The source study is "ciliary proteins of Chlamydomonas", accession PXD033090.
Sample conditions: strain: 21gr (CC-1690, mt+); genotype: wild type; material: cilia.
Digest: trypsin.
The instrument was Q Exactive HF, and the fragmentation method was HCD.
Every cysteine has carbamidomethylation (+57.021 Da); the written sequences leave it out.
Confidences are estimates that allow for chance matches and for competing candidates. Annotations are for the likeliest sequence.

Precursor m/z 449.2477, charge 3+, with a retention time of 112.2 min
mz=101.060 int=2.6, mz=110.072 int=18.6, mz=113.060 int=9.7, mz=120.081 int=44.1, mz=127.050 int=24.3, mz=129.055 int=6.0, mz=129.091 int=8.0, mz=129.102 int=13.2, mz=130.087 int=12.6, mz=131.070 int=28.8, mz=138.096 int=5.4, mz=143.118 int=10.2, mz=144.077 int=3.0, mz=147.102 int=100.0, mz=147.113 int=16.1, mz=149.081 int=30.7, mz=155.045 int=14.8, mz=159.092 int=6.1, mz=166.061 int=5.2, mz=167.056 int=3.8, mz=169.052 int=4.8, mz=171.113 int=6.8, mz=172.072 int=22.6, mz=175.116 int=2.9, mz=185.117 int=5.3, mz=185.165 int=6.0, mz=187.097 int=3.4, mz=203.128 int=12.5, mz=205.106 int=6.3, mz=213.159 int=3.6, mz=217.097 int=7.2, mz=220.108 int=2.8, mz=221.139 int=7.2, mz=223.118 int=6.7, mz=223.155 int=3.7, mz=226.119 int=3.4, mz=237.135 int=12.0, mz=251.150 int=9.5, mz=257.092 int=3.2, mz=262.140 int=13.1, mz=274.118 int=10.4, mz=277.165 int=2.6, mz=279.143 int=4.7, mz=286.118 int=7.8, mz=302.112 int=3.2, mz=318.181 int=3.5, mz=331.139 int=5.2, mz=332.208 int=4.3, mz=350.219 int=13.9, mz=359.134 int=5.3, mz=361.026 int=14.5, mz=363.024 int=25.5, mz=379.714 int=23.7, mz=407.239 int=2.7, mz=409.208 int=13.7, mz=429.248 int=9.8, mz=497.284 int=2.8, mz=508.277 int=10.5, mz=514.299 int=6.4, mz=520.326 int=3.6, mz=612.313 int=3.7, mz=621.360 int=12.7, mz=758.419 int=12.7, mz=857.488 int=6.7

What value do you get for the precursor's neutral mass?
First m/z − 1.00728, then × 3: 1344.721 Da.

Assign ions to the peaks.
110.072 (imm(H)); 120.081 (imm(F)); 129.102 (y1-H2O); 130.087 (y1-NH3); 144.077 (a2); 147.113 (y1); 155.045 (b2-NH3); 172.072 (b2); 205.106 (y3^2); 262.140 (y2); 302.112 (b3-NH3); 318.181 (internal FGI); 350.219 (internal IVH); 359.134 (b4-NH3); 379.714 (y6^2); 407.239 (internal GIVH); 409.208 (y3); 429.248 (y7^2); 497.284 (internal HLVF); 508.277 (y4); 514.299 (y9^2); 621.360 (y5); 758.419 (y6); 857.488 (y7)

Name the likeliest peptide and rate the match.
GNFGIVHLVFDK - 0.99